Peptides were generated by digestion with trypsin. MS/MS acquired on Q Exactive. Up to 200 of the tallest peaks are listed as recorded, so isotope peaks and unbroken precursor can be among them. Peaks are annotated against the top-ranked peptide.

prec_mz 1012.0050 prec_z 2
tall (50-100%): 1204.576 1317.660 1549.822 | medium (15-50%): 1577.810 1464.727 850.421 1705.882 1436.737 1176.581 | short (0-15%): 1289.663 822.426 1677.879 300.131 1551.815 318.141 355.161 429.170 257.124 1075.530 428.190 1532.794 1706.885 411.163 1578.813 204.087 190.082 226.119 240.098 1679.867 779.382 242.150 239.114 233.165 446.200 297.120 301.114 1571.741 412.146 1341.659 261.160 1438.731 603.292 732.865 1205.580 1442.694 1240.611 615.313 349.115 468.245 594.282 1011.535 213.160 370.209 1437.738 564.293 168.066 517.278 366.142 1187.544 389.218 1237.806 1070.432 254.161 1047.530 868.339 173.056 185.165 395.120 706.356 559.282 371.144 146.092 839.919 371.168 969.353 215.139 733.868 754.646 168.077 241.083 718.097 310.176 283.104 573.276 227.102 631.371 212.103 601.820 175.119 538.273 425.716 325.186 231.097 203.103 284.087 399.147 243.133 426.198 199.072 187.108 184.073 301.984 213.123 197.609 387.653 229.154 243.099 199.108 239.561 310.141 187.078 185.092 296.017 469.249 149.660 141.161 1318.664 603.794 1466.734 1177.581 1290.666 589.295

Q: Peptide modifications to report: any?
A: Modifications to report: none.

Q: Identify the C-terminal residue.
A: That is asparagine (N).

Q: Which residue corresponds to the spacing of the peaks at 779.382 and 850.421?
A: They sit 71.039 apart, and that matches alanine (A) (residue mass 71.037).

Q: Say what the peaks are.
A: y2 +GN (190.082), y3 +Q (318.141), y4 +Q (446.200), y5 +I (559.282), y6 +F (706.356), b2 +RP (254.161), b4 +FY (564.293), b6 +TN (779.382), b7 +A (850.421), b9 +PQ (1075.530), b9²⁺ (538.273), b10 +E (1204.576), b11 +I (1317.660), b12 +F (1464.727), b12²⁺ (732.865), b13 +I (1577.810), b14 +Q (1705.882), y2-NH3 (173.056), y3-H2O (300.131), y3-NH3 (301.114), y4-H2O (428.190), y4-NH3 (429.170), y13-NH3 (1442.694), b10-NH3 (1187.544), b10-NH3²⁺ (594.282), a7 (822.426), a9 (1047.530), a10 (1176.581), a11 (1289.663), a12 (1436.737), a13 (1549.822), a14 (1677.879), int(EI-CO) (215.139), int(PQ) (226.119), int(IF-CO) (233.165), int(IQ) (242.150), int(EI) (243.133), int(QQ) (257.124), int(IF) (261.160), int(PQE) (355.161), int(IQQ) (370.209), int(FIQ) (389.218), int(APQE) (426.198), int(PQEI) (468.245), int(FIQQ) (517.278), int(PQEIF) (615.313), int(PQEI) isotope (469.249), a10 isotope (1177.581), b10 isotope (1205.580), a11 isotope (1290.666), b11 isotope (1318.664), a12 isotope (1437.738), a12 2nd isotope (1438.731), b13 isotope (1578.813), b14 isotope (1706.885)

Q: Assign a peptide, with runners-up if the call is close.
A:
#1 RPFYTNAPQEIFIQQGN	99%

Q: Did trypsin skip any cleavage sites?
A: There are none.